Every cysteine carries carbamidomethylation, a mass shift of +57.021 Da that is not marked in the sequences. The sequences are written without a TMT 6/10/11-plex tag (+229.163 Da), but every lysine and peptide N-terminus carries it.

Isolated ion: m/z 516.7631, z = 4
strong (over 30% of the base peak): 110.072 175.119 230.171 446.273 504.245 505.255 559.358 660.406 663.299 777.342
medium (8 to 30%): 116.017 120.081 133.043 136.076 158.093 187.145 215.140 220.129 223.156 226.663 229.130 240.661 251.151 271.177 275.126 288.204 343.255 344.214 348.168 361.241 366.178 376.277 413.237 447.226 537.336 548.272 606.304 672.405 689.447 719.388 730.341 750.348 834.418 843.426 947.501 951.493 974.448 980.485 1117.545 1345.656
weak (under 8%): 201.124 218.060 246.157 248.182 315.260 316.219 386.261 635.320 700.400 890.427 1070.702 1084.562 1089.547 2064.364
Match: NCPELHHLDLTGCLR [99%]
Precursor mass error: -0.5 ppm; Bonds covered: 12 of 14; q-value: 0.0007; Neutral mass: 2063.023 Da
Explained peaks: 110.072 (Imm-H) | 230.171 (whole tag) | 175.119 (y1) | 505.255 (y4) | 504.245 (b2) | 606.304 (y5) | 344.214 (b1) | 1345.656 (b9) | 730.341 (b4) | 843.426 (b5) | 980.485 (b6) | 366.178 (int. HLD) | 288.204 (y2) | 133.043 (Imm-C(cam)) | 158.093 (y1-NH3) | 719.388 (y6) | 271.177 (y2-NH3) | 1117.545 (b7) | 834.418 (y7) | 947.501 (y8) | 1089.547 (a7) | 1084.562 (y9) | 316.219 (a1)

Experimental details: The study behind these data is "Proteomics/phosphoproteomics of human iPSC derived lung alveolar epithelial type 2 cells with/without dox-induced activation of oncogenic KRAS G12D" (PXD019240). The sample was prepared from Homo sapiens. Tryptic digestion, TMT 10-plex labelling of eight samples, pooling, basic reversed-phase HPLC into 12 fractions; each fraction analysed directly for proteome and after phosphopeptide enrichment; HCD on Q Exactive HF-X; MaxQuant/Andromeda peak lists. Conditions of this sample: strain: iPSC line with NKX2-1 GFP and SFTPC tdTomato reporters; material: iPSC-derived alveolar epithelial type 2 cells; genotype: doxycycline-inducible KRAS G12D in AAVS1; extract: whole proteome; tmt mix: doxycycline vs vehicle. The proteins were cleaved with trypsin. The spectra were recorded on Q Exactive HF-X. Where isotope peaks gave a fragment's charge, it was converted to its singly charged m/z.